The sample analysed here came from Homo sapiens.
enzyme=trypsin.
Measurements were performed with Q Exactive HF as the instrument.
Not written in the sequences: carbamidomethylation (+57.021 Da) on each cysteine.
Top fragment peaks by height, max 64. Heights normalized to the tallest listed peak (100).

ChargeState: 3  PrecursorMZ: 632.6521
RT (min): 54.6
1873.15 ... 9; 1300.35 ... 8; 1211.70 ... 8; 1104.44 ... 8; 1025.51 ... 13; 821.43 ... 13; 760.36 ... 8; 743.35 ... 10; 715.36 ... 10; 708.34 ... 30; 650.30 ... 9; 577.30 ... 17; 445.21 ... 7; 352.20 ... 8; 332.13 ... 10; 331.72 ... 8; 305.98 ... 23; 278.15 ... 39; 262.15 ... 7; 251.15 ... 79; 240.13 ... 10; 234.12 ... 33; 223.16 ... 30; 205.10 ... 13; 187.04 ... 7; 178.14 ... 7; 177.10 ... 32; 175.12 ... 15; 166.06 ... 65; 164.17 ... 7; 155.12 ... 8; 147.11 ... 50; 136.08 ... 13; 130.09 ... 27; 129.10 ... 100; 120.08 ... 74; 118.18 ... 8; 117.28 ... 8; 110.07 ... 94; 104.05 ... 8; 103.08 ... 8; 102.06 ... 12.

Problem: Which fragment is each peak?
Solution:
- immonium E, 102.06
- immonium M, 104.05
- immonium H, 110.07
- immonium F, 120.08
- y1-H2O, 129.10
- y1-NH3, 130.09
- y1, 147.11
- GF-CO internal, 177.10
- GF internal, 205.10
- a2, 223.16
- b2, 251.15
- y2, 278.15
- MAE internal, 332.13
- b3, 352.20
- y5, 577.30
- y6, 708.34
- y12²⁺, 715.36
- b6, 743.35
- b13²⁺, 760.36
- y7, 821.43
- y9, 1025.51

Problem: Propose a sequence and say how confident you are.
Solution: IHTDFEKGFIMAEVMK
Chance of being right: 0.99

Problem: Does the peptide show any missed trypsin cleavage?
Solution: 1 found, after K7.